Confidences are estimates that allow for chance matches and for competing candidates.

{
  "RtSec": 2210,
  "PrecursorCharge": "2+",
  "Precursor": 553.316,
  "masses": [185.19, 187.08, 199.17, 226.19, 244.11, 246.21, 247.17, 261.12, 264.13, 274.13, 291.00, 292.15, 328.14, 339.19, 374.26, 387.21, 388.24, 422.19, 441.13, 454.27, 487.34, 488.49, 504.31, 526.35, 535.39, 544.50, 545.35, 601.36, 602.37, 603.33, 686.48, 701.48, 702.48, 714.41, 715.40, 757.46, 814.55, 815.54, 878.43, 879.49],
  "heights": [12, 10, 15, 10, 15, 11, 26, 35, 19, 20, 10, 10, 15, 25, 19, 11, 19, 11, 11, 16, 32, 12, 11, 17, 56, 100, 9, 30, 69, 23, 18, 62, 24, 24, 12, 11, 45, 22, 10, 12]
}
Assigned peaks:
261.12,y2
374.26,y3
487.34,y4
602.37,y5
701.48,y6
814.55,y7
292.15,b2
504.31,b4
274.13,b2-H2O
387.21,b3-H2O
388.24,b3-NH3
601.36,b5-H2O
714.41,b6-H2O
264.13,a2
244.11,y2-NH3 or y4^2
544.50,precursor-H2O^2
488.49,y4 13C
603.33,y5 13C
702.48,y6 13C
815.54,y7 13C
Peptide call: QYLVDLLNK (very high, 99%)
Modified residues: none
Formula: C51H84N12O15
Calculated mass: 1104.6179 Da
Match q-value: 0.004
Neutral mass: 1104.617 Da

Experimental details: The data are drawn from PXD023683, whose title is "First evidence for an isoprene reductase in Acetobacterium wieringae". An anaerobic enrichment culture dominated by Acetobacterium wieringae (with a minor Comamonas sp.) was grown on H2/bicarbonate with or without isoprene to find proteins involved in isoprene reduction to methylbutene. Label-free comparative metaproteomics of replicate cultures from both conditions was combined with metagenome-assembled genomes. The digestion used trypsin. Acquisition: HCD on Orbitrap Fusion Lumos. Fragments were measured at unit resolution, so match them within 0.5 m/z.